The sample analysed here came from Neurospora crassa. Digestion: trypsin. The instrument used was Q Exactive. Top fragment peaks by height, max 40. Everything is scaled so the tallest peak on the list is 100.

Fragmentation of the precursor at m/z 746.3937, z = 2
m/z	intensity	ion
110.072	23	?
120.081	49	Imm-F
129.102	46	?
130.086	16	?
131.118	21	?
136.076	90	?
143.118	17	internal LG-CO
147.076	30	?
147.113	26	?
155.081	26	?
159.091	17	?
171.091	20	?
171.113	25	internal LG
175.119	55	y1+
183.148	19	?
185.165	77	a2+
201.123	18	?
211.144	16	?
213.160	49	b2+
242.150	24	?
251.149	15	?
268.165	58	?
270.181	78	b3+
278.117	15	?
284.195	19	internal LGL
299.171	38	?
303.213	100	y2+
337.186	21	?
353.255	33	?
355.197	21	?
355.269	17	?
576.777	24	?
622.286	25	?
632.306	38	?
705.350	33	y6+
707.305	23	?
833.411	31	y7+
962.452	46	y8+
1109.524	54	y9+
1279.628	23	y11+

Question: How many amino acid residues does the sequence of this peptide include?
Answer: Residue count: 13.

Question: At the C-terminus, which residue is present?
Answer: Arginine (R)

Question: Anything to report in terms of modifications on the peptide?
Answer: No, none to report.

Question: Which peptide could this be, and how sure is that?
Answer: VLGLFEQSEADKR
Reliability: 99%
Not ruled out: n/a

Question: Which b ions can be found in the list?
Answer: b2 and b3.

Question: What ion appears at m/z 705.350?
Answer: m/z 705.350 represents y6+, namely the last 6 residues (SEADKR), charge 1+.

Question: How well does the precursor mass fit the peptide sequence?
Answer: The theoretical value, m/z 746.3937, yields a relative error of 0.0 ppm.